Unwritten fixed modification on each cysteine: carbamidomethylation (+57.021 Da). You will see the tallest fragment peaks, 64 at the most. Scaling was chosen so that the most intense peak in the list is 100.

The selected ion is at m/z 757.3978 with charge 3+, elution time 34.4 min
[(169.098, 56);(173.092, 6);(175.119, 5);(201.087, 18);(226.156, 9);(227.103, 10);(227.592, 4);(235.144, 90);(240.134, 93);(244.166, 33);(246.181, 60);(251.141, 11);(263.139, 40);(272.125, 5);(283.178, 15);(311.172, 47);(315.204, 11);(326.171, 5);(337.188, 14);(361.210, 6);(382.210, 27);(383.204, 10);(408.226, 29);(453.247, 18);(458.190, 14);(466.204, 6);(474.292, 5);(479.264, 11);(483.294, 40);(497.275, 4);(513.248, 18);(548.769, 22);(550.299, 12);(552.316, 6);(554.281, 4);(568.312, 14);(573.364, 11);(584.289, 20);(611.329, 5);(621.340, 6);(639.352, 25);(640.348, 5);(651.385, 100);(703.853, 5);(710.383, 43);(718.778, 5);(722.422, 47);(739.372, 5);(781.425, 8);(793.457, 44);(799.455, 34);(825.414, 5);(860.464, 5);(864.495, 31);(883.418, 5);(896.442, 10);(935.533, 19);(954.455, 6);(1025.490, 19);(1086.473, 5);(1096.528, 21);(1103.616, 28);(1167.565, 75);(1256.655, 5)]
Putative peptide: AEADAPKAEAAAAPAAAAAPAPAAPK, 99%
Modifications: none
Elemental formula: C99H160N28O33
Precursor error: +0.6 ppm
Matched intensity: 66%
Cleavages seen: 16 of 25
From protein: Acetyltransferase component of pyruvate dehydrogenase complex (Pden_3890, A1B8W2)
Protein positions: 99-124
Protein's organism: Paracoccus denitrificans
Order not fixed by the main ion series: A1-E2, D4-A5, P6-E9, P14-A15, P20-A21, P22-A23, P25-K26
Fragment annotation: 169.10 AP internal, 173.09 a(2), 201.09 b(2), 226.16 y(2)-H2O, 240.13 AAP internal, 244.17 y(2), 272.13 b(3), 311.17 AAAP internal, 315.20 y(3), 337.19 APAP internal, 382.21 PAAAA internal, 408.23 PAPAA internal, 453.25 PAAAAA internal, 458.19 b(5), 483.29 y(5), 497.28 PKAEA internal, 513.25 b(11)²⁺, 548.77 b(12)²⁺, 552.32 y(13)²⁺, 568.31 PKAEAA internal, 584.29 b(13)²⁺, 651.39 y(7), 703.85 b(16)²⁺, 722.42 y(8), 739.37 b(17)²⁺, 793.46 y(9), 864.50 y(10), 883.42 b(9), 935.53 y(11), 954.46 b(10), 1025.49 b(11), 1096.53 b(12), 1103.62 y(13), 1167.57 b(13)

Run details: Taxonomy: Paracoccus denitrificans PD1222. The sample: strain: PD1222; material: cells; time: mid-exponential phase; extract: SDS lysate, tryptic peptides (SP3). The peptides result from digestion with trypsin. The measurements were made on Q Exactive.